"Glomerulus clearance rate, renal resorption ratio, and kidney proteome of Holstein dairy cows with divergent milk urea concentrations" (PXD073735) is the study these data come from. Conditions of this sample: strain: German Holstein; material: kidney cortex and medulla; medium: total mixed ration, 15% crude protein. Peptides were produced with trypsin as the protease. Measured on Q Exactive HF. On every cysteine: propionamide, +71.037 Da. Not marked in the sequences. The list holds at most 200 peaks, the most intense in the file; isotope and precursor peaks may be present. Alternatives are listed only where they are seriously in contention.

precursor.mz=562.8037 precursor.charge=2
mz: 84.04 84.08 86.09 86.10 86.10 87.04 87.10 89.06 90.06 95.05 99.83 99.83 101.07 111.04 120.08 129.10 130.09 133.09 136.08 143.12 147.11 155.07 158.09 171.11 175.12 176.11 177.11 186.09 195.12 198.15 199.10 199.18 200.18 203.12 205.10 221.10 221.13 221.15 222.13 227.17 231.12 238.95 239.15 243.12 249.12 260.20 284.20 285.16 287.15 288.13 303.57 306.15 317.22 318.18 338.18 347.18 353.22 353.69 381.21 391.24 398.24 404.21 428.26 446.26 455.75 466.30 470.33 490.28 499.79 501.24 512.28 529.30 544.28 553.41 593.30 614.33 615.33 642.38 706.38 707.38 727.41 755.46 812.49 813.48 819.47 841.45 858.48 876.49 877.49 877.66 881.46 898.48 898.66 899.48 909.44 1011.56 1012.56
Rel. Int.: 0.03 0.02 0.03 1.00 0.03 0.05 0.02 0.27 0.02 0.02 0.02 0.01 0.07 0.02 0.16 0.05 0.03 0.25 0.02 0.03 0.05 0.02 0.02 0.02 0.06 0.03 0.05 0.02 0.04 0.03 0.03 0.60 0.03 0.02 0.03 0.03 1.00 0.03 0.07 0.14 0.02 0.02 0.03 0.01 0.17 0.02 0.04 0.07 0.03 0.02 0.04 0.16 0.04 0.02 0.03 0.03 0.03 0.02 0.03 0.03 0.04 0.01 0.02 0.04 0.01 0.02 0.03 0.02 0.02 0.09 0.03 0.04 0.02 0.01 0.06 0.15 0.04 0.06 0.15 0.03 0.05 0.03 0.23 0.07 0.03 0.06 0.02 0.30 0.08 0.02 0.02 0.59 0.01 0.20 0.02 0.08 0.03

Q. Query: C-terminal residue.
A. K, that is, lysine.

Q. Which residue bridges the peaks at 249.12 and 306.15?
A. Peak-to-peak difference 57.03; matches glycine (G), residue mass 57.02.

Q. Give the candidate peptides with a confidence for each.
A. TFGLLM(+15.99)EGLK (secure, 99%)

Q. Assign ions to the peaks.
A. 84.04 is Imm-E-H2O; 84.08 is Imm-K-NH3; 86.10 is Imm-L/I; 87.10 is Imm-L/I M+1; 120.08 is Imm-F; 129.10 is y1-H2O; 130.09 is y1-NH3; 143.12 is int GL-CO; 147.11 is y1; 171.11 is int GL; 199.18 is int LL-CO; 200.18 is int LL-CO M+1; 205.10 is int FG; 221.13 is a2; 222.13 is a2 M+1; 227.17 is int LL; 249.12 is b2; 260.20 is y2; 284.20 is int GLL; 288.13 is b3-H2O; 306.15 is b3; 317.22 is y3; 318.18 is int FGL; 353.69 is y6²⁺; 446.26 is y4; 512.28 is y9²⁺; 529.30 is y5-CH4SO; 593.30 is y5; 642.38 is y6-CH4SO; 706.38 is y6; 707.38 is y6 M+1; 755.46 is y7-CH4SO; 812.49 is y8-CH4SO; 813.48 is y8-CH4SO M+1; 819.47 is y7; 858.48 is y8-H2O; 876.49 is y8; 877.49 is y8 M+1

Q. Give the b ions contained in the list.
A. b2 and b3.

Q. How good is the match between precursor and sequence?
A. The error is -1.7 ppm, given a calculated m/z of 562.8046.

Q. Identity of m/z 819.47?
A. mz=819.47; ion=y7; description=the last 7 residues (LLMEGLK), charge 1+